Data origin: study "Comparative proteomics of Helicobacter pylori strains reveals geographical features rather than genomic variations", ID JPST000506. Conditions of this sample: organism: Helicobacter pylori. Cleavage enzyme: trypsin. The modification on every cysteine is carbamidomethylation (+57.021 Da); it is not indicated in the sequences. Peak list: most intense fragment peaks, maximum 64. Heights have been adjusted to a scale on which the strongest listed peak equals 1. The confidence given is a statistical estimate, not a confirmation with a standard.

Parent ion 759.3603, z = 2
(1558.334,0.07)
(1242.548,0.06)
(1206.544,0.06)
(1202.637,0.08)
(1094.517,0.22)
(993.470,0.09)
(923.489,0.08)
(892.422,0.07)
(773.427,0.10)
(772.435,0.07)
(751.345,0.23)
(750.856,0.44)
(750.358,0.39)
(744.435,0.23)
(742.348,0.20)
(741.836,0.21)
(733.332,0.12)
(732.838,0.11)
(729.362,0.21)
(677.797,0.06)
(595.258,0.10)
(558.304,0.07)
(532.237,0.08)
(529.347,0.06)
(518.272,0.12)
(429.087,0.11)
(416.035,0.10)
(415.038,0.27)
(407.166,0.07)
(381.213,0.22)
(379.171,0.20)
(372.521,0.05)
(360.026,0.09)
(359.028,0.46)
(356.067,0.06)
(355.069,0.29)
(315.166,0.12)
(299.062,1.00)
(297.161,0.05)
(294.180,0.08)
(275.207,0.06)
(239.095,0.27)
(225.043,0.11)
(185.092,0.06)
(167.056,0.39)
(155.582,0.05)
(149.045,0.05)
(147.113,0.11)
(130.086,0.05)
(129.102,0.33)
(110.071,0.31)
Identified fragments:
110.071,imm(H)
129.102,y1-H2O
130.086,y1-NH3
147.113,y1
294.180,y2
381.213,y3
407.166,b4-NH3
518.272,y4
677.797,b12-NH3^2+
729.362,y6
750.358,precursor-H2O^2+
750.856,precursor-NH3^2+
892.422,y7
993.470,y8
1094.517,y9
1206.544,b11-H2O
Hits:
1. QTGHTTYPNHSFK [0.99]
Modifications: none
Calculated mass: 1516.7059 Da
Precursor mass error: +0.1 ppm
Matched intensity: 33%
Cleavages seen: 8 of 12
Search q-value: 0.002
Order taken from the database: Q1-H4, P8-N9